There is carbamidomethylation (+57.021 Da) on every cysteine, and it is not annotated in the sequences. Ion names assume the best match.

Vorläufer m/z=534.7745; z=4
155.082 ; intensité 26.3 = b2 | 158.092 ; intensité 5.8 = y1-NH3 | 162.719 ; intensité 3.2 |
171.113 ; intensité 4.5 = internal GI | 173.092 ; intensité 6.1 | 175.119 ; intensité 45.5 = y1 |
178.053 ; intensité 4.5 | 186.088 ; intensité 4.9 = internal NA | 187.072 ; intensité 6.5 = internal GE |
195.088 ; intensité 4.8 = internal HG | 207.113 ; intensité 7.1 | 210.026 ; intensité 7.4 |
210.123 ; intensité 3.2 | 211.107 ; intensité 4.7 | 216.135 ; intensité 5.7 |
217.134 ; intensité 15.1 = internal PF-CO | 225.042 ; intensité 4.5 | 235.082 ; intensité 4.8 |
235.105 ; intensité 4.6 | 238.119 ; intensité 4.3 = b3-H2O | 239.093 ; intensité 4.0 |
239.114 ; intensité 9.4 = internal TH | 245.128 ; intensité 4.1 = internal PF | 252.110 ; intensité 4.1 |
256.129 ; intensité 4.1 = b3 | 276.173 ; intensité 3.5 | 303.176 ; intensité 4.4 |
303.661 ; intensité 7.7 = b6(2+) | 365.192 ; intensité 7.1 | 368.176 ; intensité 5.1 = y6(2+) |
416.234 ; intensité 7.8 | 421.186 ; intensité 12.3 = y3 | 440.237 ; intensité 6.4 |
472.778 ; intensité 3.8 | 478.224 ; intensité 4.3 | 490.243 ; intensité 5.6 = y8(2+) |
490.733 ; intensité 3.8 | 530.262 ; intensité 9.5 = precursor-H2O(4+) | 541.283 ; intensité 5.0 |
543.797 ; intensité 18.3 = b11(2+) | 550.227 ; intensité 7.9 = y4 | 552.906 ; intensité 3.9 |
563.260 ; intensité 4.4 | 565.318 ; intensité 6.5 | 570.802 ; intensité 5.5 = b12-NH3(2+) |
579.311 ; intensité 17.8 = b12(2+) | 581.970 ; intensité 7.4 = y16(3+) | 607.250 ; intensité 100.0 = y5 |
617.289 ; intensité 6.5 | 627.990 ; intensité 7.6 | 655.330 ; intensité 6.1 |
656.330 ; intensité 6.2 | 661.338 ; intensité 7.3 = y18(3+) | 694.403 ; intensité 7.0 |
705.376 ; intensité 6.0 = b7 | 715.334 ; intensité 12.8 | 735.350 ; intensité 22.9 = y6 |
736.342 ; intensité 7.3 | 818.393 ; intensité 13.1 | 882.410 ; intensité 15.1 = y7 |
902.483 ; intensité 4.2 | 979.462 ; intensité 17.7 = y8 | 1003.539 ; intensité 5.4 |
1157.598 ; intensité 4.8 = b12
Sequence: GPTHGRVPGINAPFKGEMDR (very strong, 99%)
PTMs: none
Molecular formula: C92H146N30O27S
Error: -0.3 ppm
Share of listed intensity explained: 67%
Bonds covered: 13 of 19
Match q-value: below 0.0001
Order not shown by the fragments: G1-P2, G5-R6, P8-N11, M18-D19

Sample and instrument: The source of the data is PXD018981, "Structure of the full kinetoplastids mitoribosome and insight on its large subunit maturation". Organisms in this study: Leishmania tarentolae and Trypanosoma cruzi cruzi. Digestion was done with trypsin. Instrument | Q Exactive.